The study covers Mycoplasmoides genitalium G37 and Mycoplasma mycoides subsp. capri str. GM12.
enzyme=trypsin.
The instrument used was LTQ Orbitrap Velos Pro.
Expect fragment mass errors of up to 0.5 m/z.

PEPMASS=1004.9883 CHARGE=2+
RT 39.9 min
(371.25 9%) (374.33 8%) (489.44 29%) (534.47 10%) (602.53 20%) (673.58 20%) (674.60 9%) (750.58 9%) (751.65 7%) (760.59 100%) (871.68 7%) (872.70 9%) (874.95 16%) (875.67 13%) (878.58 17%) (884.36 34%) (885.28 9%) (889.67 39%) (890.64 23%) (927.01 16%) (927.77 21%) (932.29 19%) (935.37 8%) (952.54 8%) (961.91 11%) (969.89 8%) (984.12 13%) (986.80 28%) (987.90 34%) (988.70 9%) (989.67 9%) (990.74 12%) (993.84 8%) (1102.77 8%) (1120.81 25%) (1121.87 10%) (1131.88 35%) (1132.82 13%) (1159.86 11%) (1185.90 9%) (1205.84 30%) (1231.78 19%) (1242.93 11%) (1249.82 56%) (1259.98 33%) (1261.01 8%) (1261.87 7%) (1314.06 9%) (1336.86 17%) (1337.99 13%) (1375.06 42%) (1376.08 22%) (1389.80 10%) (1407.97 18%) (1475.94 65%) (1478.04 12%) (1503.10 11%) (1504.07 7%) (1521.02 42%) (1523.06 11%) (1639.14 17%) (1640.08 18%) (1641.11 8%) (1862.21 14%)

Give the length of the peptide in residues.
Number of residues: 17.

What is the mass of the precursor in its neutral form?
2007.962 Da [(m/z − 1.00728) × 2].

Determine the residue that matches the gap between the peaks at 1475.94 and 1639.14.
Peak-to-peak difference 163.20; matches tyrosine (Y), residue mass 163.06.

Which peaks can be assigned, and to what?
| m/z | ion |
|---|---|
| 374.33 | y3 |
| 489.44 | y4 |
| 602.53 | y5 |
| 673.58 | y6 |
| 760.59 | y7 |
| 889.67 | y8 |
| 1131.88 | y10 |
| 1259.98 | y11 |
| 1375.06 | y12 |
| 1475.94 | y13 |
| 1639.14 | y14 |
| 884.36 | y15(2+) |
| 371.25 | b3 |
| 534.47 | b4 |
| 750.58 | b6 |
| 878.58 | b7 |
| 1120.81 | b9 |
| 1249.82 | b10 |
| 1336.86 | b11 |
| 1407.97 | b12 |
| 1521.02 | b13 |
| 871.68 | y8-H2O |
| 872.70 | y8-NH3 |
| 1242.93 | y11-NH3 |
| 990.74 | b8-NH3 |
| 1102.77 | b9-H2O |
| 1231.78 | b10-H2O |
| 1389.80 | b12-H2O |
| 1503.10 | b13-H2O |
| 674.60 | y6 M+1 |
| 890.64 | y8 M+1 |
| 1121.87 | b9 M+1 |
| 1132.82 | y10 M+1 |
| 1261.01 | y11 M+1 |
| 1337.99 | b11 M+1 |
| 1376.08 | y12 M+1 |
| 1640.08 | y14 M+1 |

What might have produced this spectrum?
LEQYTDQELESAIDNIK 99%

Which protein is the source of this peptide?
HAD ATPase, P-type, IC family protein (TS59_0321, A0AAE2EHP3, Mycoplasma mycoides), residues 581 to 597.

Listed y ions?
y3, y4, y5, y6, y7, y8, y10, y11, y12, y13, y14 and y15.

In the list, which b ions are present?
b3, b4, b6, b7, b9, b10, b11, b12 and b13.

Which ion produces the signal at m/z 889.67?
That's y8 at m/z 889.67, in other words the last 8 residues (ESAIDNIK), charge 1+.